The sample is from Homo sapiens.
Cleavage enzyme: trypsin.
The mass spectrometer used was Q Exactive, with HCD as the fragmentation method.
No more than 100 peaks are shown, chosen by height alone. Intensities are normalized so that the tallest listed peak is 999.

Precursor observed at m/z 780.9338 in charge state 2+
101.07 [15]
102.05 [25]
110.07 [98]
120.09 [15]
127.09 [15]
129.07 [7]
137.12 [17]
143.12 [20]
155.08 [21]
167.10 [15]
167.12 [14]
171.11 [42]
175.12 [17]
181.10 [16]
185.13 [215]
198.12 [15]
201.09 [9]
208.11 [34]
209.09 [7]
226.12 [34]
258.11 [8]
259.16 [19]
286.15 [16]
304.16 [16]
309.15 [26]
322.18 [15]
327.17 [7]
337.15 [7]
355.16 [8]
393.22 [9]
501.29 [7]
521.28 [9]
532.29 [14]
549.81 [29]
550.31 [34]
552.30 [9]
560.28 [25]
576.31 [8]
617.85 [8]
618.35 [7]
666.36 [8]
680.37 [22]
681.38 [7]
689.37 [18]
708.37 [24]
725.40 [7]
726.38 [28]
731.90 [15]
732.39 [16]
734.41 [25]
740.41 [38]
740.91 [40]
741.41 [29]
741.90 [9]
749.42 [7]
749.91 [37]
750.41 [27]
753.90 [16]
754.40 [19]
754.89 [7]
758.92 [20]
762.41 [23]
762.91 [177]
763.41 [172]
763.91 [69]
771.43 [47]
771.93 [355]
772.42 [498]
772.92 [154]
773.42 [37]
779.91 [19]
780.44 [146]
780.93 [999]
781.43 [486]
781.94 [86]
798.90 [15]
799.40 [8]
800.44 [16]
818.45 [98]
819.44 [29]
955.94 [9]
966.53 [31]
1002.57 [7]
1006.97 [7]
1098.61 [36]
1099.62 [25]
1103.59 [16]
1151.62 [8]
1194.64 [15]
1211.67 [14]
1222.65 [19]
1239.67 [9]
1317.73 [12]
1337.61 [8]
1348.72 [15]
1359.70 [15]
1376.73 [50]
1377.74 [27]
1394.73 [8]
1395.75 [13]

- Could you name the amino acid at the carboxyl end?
  Arginine, i.e. R.

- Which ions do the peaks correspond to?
  101.07: a1
110.07: immonium H
167.12: y1-H2O
185.13: y1
198.12: a2
208.11: b2-H2O
209.09: b2-NH3
226.12: b2
309.15: b3-H2O
322.18: y2
327.17: b3
393.22: y3
521.28: y4
552.30: y9-H2O^2+
560.28: b5-NH3
576.31: b10-NH3^2+
617.85: y10^2+
618.35: y10^2+ isotope
680.37: b12-NH3^2+
725.40: b6-H2O
726.38: b6-NH3
771.93: p-H2O^2+
772.42: p-NH3^2+
772.92: p-NH3^2+ isotope
773.42: p-NH3^2+ 2nd isotope
780.93: p^2+
781.43: p^2+ isotope
781.94: p^2+ 2nd isotope
800.44: y7-H2O
818.45: y7
966.53: y8-H2O
1103.59: y9-H2O
1151.62: b10-NH3
1222.65: b11-NH3
1239.67: b11
1317.73: y11-H2O
1359.70: b12-NH3
1376.73: b12
1377.74: b12 isotope

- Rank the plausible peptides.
  1. QPTLHR(+10)PSIQAHR(+10) 0.99